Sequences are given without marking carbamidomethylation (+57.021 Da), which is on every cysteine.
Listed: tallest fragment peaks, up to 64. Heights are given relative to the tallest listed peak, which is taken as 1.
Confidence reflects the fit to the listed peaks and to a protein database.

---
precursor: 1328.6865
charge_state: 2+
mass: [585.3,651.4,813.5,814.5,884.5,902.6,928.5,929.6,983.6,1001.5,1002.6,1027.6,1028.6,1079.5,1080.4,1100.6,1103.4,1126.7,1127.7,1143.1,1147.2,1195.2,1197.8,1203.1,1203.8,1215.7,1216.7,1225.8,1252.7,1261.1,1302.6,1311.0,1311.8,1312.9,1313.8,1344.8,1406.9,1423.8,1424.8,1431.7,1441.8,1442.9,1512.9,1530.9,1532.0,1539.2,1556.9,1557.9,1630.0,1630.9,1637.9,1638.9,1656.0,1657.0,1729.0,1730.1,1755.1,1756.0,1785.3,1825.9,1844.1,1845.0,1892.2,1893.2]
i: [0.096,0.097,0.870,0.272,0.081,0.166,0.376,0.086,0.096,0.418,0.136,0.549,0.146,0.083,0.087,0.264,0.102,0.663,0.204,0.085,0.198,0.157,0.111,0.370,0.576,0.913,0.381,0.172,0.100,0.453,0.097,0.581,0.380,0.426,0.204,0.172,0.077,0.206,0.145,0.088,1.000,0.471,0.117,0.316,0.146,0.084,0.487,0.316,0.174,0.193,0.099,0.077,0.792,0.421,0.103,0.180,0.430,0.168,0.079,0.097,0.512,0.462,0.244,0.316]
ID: K(+8)DLSNAGAHVVDESVVVDNNIVTSR(+10)
Assignment confidence: 99%
Mods: a heavy SILAC label on K1 and a heavy SILAC label on R25; Chemical formula: C98[13C]12H184N28[15N]6O41; Calculated monoisotopic mass: 2655.3583 Da; Explained intensity: 84%; Bonds covered: 15 of 24; Source protein: Uncharacterized protein SAV1875 (SAV1875, P0A0K0); Location: 130-154; Residues the ladder does not order: L3-S4, N5-A8, I21-R25
Explained peaks:
- y5, 585.3
- y7, 813.5
- y7 13C, 814.5
- b9-H2O, 884.5
- b9, 902.6
- y8, 928.5
- y8 13C, 929.6
- b10-H2O, 983.6
- b10, 1001.5
- b10 13C, 1002.6
- y9, 1027.6
- y9 13C, 1028.6
- b11, 1100.6
- y21++, 1103.4
- y10, 1126.7
- y10 13C, 1127.7
- b12-H2O, 1197.8
- y23++, 1203.1
- b12, 1215.7
- b12 13C, 1216.7
- y11, 1225.8
- y24++, 1261.1
- y12, 1312.9
- y12 13C, 1313.8
- b13, 1344.8
- y13-H2O, 1423.8
- y13-H2O 13C, 1424.8
- b14, 1431.7
- y13, 1441.8
- y13 13C, 1442.9
- b15-H2O, 1512.9
- b15, 1530.9
- b15 13C, 1532.0
- y14, 1556.9
- y14 13C, 1557.9
- b16, 1630.0
- b16 13C, 1630.9
- y15-H2O, 1637.9
- y15, 1656.0
- y15 13C, 1657.0
- b17, 1729.0
- y16, 1755.1
- y16 13C, 1756.0
- b18-H2O, 1825.9
- b18, 1844.1
- b18 13C, 1845.0
- y17, 1892.2
- y17 13C, 1893.2

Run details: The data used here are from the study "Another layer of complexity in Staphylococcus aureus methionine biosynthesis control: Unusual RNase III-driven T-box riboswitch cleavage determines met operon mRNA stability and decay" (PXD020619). The sample derives from Staphylococcus aureus subsp. aureus str. Newman. The sample: strain: Newman; material: cells; medium: chemically defined medium without methionine; treatment: methionine addition after methionine deprivation; dose: 10 mM methionine. Proteins were digested with trypsin. Fragment tolerance: 0.5 m/z.